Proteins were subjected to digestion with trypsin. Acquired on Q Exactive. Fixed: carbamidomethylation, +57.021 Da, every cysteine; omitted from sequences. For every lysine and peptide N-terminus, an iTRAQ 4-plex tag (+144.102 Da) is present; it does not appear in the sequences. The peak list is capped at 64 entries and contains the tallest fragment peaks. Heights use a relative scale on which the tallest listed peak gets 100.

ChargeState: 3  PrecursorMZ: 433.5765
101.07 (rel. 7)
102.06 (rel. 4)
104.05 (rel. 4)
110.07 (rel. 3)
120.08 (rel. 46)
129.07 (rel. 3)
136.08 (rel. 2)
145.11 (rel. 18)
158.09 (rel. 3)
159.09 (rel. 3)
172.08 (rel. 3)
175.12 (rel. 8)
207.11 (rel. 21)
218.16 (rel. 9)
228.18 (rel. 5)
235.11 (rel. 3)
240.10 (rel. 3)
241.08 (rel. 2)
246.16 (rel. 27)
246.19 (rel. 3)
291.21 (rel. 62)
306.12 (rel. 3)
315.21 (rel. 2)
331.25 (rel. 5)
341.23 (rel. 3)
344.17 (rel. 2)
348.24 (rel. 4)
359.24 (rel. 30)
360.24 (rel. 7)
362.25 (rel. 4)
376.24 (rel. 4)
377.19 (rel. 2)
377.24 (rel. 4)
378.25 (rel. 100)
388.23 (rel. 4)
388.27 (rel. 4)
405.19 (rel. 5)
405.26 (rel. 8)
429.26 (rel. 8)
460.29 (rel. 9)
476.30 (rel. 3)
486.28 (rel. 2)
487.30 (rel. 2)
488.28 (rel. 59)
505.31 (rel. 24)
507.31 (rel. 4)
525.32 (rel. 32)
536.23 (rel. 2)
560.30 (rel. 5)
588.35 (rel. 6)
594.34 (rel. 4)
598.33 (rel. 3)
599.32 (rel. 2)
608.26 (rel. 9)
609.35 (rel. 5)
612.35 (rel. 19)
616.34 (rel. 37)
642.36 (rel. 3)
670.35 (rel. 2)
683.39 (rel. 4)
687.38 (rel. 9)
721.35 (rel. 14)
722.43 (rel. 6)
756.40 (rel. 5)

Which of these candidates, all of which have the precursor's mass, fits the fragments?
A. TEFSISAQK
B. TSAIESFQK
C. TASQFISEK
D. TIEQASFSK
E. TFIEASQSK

Select D (TIEQASFSK).

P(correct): 0.99
Labelled peaks: Q immonium at 101.07, E immonium at 102.06, F immonium at 120.08, intact tag at 145.11, SF-CO internal at 207.11, a1 at 218.16, SF internal at 235.11, b1 at 246.16, y1 at 291.21, a2 at 331.25, b2-H2O at 341.23, b2 at 359.24, y2-H2O at 360.24, y2 at 378.25, a3 at 460.29, b3 at 488.28, y3-H2O at 507.31, y3 at 525.32, a4 at 588.35, y4-H2O at 594.34, b4-H2O at 598.33, b4-NH3 at 599.32, y4 at 612.35, b4 at 616.34, b5-NH3 at 670.35, y5 at 683.39, b5 at 687.38, b6-H2O at 756.40